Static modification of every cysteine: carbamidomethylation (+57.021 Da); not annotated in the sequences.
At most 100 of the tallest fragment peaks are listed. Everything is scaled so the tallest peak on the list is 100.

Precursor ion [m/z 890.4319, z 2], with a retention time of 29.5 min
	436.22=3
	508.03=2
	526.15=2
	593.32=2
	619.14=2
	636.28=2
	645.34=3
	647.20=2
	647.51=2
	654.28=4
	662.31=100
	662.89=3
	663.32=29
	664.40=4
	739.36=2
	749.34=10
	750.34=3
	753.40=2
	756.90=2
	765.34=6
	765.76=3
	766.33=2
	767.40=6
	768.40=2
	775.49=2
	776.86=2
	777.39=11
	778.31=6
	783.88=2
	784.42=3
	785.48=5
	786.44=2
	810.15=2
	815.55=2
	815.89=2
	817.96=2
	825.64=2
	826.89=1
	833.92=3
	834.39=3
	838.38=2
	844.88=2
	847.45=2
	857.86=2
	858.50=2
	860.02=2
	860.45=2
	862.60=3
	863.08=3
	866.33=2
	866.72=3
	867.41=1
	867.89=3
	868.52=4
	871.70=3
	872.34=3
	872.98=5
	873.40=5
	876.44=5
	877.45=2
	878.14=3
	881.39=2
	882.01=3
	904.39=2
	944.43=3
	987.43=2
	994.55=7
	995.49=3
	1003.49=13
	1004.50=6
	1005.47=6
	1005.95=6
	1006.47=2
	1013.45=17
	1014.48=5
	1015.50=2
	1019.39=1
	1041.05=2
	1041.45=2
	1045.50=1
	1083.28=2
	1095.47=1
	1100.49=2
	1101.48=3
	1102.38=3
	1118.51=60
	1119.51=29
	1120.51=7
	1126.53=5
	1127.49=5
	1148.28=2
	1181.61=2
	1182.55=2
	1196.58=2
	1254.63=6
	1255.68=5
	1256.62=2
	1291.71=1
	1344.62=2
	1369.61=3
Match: LHCDKLHVDPENFR
Posterior probability: 0.99
Elemental formula: C77H118N24O23S; Mass error: -1.7 ppm; Intensity explained: 59%; Bond coverage: 10 of 13; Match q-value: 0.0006; Precursor neutral mass: 1778.849 Da; Termini: one end was not made by the enzyme; Stretches of unproven order: P10-E11, N12-R14
Peaks accounted for:
y3: 436.22
b4: 526.15
y5-NH3: 645.34
b5: 654.28
y5: 662.31
a6: 739.36
b6-H2O: 749.34
y12++: 765.34
b6: 767.40
b6 isotope: 768.40
y6: 777.39
y6 isotope: 778.31
y13++: 833.92
b7: 904.39
b8: 1003.49
b8 isotope: 1004.50
y8: 1013.45
y8 isotope: 1014.48
b9-H2O: 1100.49
b9-NH3: 1101.48
b9: 1118.51
b9 isotope: 1119.51
y9: 1126.53
y10: 1254.63
y10 isotope: 1255.68
y11: 1369.61

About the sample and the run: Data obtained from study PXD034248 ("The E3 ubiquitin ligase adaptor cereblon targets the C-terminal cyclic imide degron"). The sample originates from Homo sapiens. Proteins were subjected to digestion with trypsin. Fragmentation was carried out by CID. Fragment masses are of low resolution, good to about 0.5 m/z.